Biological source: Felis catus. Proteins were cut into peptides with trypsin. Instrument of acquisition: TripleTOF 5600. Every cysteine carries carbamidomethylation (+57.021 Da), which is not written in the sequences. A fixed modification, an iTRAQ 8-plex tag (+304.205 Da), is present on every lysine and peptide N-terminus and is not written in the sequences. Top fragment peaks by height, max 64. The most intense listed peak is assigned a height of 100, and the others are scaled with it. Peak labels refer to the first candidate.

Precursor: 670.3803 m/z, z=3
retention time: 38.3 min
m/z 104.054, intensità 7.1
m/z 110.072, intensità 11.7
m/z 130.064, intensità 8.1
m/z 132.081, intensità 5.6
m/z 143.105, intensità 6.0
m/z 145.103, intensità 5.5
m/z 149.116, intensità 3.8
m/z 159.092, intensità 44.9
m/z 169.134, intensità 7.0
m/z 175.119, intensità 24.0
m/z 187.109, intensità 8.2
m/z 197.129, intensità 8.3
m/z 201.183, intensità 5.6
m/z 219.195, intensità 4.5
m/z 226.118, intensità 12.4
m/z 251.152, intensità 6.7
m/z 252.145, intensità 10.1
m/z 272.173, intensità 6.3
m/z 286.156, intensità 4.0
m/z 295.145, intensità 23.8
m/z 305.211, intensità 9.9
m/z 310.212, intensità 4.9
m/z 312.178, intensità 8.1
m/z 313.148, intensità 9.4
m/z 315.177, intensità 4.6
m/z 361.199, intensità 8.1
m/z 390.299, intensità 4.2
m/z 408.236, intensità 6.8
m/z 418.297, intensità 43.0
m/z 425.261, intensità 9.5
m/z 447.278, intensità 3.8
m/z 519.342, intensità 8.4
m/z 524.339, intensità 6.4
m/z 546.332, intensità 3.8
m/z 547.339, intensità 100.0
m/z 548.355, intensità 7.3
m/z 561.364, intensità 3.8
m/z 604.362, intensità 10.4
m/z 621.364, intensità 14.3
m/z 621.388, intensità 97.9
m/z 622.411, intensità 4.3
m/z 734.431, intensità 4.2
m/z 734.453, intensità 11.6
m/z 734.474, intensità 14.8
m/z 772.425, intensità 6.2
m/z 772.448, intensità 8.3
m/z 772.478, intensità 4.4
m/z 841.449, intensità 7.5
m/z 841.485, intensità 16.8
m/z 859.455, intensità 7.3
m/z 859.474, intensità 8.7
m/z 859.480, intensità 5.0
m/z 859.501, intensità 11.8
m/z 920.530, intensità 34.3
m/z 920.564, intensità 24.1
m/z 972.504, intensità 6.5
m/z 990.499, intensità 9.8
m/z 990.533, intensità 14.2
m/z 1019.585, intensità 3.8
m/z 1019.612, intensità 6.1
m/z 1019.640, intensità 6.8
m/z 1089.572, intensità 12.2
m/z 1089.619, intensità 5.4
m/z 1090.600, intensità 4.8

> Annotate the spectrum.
{"104.05": "Imm-M", "110.07": "Imm-H", "159.09": "Imm-W", "169.13": "internal PV-28", "175.12": "y1", "197.13": "internal PV", "226.12": "internal PQ", "251.15": "internal LH", "286.16": "internal VW", "305.21": "tag ion", "310.21": "internal LPV", "312.18": "y2", "313.15": "internal PQS", "390.30": "a1", "408.24": "y3-17", "418.30": "b1", "425.26": "y3", "519.34": "a2", "547.34": "b2", "604.36": "y5-17", "621.39": "y5", "734.47": "y6", "772.45": "b4", "859.48": "b5", "972.50": "b6-18", "1019.61": "y8"}

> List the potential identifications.
LEPQSMVWLPVLHR
Posterior probability: 99%

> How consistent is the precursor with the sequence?
The computed m/z is 670.3818; the error is therefore -2.2 ppm.